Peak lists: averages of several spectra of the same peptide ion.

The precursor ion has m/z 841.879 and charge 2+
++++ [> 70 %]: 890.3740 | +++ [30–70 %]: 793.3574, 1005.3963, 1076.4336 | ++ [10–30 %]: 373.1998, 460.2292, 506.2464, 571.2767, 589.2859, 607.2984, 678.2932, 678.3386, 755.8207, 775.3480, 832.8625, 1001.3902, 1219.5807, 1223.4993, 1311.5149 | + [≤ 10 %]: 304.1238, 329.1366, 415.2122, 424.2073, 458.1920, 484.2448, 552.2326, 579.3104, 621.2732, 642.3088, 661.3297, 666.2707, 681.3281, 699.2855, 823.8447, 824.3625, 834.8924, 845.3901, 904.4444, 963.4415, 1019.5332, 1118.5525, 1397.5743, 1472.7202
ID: ATLSSFADPDGDGGSSAK 0.99
Molecular formula: C69H107N19O30
Theoretical neutral mass: 1681.7431 Da
Share of listed intensity explained: 75%
Residues the ladder does not order: A1-T2, P9-D10, G13-K18
Fragment assignments: y10 890.37, y12 1076.43, y11 1005.40, b8 793.36, b6-18 589.29, y13 1223.50, y16^2 755.82, p-18^2 832.86, b5 460.23, b6 607.30, b4 373.20, b7 678.34, y6 506.25, y8 678.29, b8-18 775.35, y15^2 699.29, y7 621.27, y15 1397.57, a6 579.31

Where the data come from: The sample was obtained from Zea mays. Which fragmentation method? CID.